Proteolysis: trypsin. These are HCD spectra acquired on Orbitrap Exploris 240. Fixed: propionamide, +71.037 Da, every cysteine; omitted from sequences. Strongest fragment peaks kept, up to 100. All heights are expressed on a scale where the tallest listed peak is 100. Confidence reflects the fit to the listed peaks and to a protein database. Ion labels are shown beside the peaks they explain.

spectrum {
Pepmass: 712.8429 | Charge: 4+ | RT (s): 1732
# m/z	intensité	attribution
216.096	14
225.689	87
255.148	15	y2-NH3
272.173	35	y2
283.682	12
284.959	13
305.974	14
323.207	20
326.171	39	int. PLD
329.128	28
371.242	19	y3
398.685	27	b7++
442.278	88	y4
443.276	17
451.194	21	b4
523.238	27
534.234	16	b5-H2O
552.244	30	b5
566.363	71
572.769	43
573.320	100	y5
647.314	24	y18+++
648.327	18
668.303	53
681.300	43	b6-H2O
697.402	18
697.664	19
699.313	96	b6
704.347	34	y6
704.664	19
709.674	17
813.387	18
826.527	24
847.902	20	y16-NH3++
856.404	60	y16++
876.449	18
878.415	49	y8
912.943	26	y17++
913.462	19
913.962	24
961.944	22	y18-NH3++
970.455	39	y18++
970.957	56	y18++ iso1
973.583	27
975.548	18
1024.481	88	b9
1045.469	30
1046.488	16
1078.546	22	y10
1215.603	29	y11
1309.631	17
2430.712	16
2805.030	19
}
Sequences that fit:
1) [Formyl]-GDIHTFPLDLSNSAHHSLSSMMAVPR (likely, 80%)
Neutral mass: 2847.342 Da